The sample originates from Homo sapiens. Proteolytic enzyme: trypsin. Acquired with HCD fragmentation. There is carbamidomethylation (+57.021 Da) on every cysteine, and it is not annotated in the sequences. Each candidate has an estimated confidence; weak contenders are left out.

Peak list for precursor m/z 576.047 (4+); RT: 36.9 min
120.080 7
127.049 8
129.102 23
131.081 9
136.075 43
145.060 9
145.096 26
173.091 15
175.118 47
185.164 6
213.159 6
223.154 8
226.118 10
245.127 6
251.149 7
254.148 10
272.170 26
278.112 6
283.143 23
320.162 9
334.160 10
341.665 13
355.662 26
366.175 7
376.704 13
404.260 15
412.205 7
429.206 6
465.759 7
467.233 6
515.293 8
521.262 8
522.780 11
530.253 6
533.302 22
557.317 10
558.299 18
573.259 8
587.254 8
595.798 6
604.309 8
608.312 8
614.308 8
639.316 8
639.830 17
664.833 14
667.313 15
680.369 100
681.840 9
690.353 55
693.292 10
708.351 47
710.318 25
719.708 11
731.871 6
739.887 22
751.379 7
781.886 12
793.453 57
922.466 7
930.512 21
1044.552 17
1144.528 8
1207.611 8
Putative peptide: (+43.01)-TANKDHLVTAYNHLFETKR
Match probability: 0.99
Modifications: carbamylation on the N-terminus; Elemental formula: C101H157N31O31; Calculated monoisotopic mass: 2300.1662 Da; Matched intensity: 66%; Cleavages seen: 14 of 18; Source protein: Peptidyl-prolyl cis-trans isomerase FKBP3 (FKBP3, Q00688); Position in protein: 53-71; Protein's organism: Homo sapiens
Peak assignments: 680.369 = y5+ | 793.453 = y6+ | 690.353 = y11++ | 175.118 = y1+ | 136.075 = imm. Y | 355.662 = b6++ | 145.096 = int(TA-CO) | 710.318 = b6+ | 739.887 = y12++ | 533.302 = y4+ | 930.512 = y7+ | 1044.552 = y8+ | 639.830 = y10++ | 173.091 = int(TA) | 404.260 = y3+ | 522.780 = y8++ | 719.708 = y18+++ | 693.292 = b6-NH3+ | 145.060 = b1+ | 681.840 = y11-NH3++ | 604.309 = y9++ | 573.259 = b5+ | 223.154 = int(HL-CO) | 1207.611 = y9+ | 515.293 = y4-H2O+ | 412.205 = b7++ | 922.466 = b8+ | 120.080 = imm. F | 251.149 = int(HL) | 465.759 = y7++ | 366.175 = int(DHL) | 213.159 = int(LV) | 595.798 = y9-NH3++ | 429.206 = int(ANKD) | 185.164 = int(LV-CO) | 278.112 = int(YN)